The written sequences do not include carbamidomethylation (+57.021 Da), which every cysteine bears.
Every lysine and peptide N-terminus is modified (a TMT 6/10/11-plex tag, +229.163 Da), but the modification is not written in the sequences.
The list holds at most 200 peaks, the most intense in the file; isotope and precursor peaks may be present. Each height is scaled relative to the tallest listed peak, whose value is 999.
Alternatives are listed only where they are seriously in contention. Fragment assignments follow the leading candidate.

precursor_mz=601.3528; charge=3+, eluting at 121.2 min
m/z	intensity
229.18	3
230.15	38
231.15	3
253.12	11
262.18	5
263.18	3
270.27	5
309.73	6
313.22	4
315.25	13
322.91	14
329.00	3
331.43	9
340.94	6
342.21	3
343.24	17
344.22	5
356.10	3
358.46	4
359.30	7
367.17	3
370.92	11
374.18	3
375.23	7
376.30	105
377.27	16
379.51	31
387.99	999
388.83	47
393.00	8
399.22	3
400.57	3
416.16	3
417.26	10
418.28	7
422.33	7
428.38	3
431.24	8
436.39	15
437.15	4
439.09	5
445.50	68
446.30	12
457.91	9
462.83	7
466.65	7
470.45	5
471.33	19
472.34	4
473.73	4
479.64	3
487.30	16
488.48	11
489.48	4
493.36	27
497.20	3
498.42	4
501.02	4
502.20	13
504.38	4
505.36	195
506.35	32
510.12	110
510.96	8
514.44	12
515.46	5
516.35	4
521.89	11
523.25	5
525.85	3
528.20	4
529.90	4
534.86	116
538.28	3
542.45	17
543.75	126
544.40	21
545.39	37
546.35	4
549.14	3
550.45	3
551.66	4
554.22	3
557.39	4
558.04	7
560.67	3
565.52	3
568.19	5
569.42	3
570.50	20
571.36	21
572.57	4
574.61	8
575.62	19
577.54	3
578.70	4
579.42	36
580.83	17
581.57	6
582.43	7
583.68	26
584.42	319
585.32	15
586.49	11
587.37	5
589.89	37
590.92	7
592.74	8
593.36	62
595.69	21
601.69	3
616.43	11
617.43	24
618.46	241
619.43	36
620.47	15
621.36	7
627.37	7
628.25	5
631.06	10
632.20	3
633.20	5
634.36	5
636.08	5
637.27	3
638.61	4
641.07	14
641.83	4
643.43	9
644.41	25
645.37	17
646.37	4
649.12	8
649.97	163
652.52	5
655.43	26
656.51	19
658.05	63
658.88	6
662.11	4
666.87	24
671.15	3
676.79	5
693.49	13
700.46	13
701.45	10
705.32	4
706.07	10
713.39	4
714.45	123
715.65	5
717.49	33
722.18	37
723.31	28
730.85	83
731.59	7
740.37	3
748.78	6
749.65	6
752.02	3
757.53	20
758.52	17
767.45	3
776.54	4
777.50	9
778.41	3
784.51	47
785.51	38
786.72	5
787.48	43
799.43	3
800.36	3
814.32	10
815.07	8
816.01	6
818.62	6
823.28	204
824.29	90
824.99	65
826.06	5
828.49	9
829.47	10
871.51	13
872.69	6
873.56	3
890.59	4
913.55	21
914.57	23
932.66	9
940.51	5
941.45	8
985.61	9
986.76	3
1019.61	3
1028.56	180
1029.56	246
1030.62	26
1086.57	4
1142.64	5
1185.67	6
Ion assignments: 376.30 y1, 377.27 y1 isotope, 387.99 y4^2+, 445.50 y5^2+, 505.36 y2, 506.35 y2 isotope, 510.12 y6^2+, 571.36 b8^2+, 644.41 y3-17, 655.43 b4, 730.85 y10^2+, 757.53 y4-17, 784.51 b5, 913.55 b6, 1028.56 b7
Peptide: IQALEEDLREK
How sure: firm
Other candidates: none found
Molecular formula: C73[13C]8H138N18[15N]2O25; Error: +0.8 ppm; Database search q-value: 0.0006; Source protein: CDK5 regulatory subunit-associated protein 2 (CDK5RAP2, Q96SN8); Location: 292-302; Precursor neutral mass: 1801.037 Da; Residues whose order the peaks leave open: Q2-L4

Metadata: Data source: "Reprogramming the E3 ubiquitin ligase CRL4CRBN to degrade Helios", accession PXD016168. The sample derives from Homo sapiens. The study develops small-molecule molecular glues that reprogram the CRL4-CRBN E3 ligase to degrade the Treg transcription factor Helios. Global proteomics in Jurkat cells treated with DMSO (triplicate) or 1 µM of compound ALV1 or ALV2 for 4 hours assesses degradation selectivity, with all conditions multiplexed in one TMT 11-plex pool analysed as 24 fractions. Proteolysis: trypsin. MS2 spectra: CID, acquired on Orbitrap Fusion Lumos. Fragment tolerance: 0.5 m/z.